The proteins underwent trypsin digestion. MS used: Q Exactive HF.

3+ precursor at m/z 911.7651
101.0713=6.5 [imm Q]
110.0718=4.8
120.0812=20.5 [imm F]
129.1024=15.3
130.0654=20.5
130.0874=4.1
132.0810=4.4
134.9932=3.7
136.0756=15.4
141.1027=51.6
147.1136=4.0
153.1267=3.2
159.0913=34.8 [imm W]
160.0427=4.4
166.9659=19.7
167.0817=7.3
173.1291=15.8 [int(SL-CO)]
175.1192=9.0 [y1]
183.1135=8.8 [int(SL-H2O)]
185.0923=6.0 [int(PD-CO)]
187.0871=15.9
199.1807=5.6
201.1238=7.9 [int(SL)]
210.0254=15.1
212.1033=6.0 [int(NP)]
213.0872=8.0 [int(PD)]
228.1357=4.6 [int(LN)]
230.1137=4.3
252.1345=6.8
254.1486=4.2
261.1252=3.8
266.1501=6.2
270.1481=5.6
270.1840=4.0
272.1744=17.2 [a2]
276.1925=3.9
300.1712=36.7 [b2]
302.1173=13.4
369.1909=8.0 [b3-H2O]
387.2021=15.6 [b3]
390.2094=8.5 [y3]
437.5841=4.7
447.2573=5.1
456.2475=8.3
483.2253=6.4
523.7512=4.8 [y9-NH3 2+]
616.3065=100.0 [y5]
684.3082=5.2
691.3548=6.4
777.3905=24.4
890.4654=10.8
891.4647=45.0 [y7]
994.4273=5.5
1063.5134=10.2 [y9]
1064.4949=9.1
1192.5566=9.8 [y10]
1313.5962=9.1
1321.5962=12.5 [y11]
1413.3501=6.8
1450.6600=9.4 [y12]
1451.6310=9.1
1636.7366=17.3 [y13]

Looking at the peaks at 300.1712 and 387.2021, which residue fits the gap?
The gap comes to 87.0309. The residue that fits is serine (S), residue mass 87.0320.

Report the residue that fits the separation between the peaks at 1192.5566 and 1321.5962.
Delta = 129.0396; match: glutamate (E) (residue mass 129.0426).

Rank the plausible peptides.
LWSLNPDTGLWEEEGDFKPESQR (prob. 99%)